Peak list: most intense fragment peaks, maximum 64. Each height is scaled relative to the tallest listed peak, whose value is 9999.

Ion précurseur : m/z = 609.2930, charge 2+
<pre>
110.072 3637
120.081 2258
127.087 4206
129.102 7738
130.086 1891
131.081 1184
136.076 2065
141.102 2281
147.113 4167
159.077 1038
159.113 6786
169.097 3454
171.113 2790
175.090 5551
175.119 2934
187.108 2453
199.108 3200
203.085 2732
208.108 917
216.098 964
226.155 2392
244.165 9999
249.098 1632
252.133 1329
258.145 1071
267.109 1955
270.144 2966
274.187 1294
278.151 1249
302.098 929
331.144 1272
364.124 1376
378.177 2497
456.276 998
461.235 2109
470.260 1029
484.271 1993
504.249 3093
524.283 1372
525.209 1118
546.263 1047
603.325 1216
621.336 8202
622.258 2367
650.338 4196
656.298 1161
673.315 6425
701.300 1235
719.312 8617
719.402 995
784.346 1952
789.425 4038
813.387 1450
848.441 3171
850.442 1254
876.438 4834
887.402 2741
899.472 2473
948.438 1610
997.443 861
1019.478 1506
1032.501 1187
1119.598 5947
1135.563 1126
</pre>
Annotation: 147.113 -> y1 +K, 461.235 -> y4 +ANE, 673.315 -> y6 +PD, 948.438 -> y8 +FQ, 1019.478 -> y9 +A, 199.108 -> b2 +TP, 270.144 -> b3 +A, 129.102 -> y1-H2O, 130.086 -> y1-NH3, 258.145 -> y2-H2O, 784.346 -> y7-NH3, 252.133 -> b3-H2O, 171.113 -> a2, 120.081 -> Imm-F
Candidate sequences:
* TPAFQPDANEK (0.99)
PTMs: none
Molecular formula: C53H80N14O19
Theoretical neutral mass: 1216.5724 Da
Bonds covered: 5 of 10
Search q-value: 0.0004
Measured neutral mass: 1216.571 Da
Peptide ends: one end was not made by the enzyme
Order not shown by the fragments: T1-P2, F4-Q5, P6-D7, A8-E10

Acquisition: Organisms in this study: Spodoptera frugiperda and Trichoplusia ni. The sample: strain: Sf21; material: cells; extract: tryptic peptides, high pH reversed-phase prefractionated; method: MaxQuant Andromeda peak list, HCD FTMS. The digestion used trypsin. Multiply charged fragments may be listed at their singly charged m/z, since the data were charge-deconvoluted.